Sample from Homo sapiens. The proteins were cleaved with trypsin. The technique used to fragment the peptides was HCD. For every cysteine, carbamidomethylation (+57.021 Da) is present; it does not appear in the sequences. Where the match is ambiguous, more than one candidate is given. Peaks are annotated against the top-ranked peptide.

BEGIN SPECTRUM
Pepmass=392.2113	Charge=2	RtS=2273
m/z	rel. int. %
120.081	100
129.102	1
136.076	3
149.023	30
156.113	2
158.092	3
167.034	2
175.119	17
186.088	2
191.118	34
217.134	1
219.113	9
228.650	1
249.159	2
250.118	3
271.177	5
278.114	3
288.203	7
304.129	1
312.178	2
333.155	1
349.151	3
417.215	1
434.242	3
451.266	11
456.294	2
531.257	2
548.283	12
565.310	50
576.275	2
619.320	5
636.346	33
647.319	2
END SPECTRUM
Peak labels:
y1 175.119
y2 288.203
y3 451.266
y4 565.310
y5 636.346
b2 219.113
b3 333.155
y1-NH3 158.092
y2-NH3 271.177
y3-NH3 434.242
y4-NH3 548.283
y5-NH3 619.320
a2 191.118
AN internal 186.088
NY-CO internal 250.118
NY internal 278.114
ANY internal 349.151
Imm-F 120.081
Imm-Y 136.076
Suggested sequence: FANYLR (confidence 80%); alternatively FANYIR (confidence 20%)
The I/L forms fit the peaks equally well.
Observed mass: 782.408 Da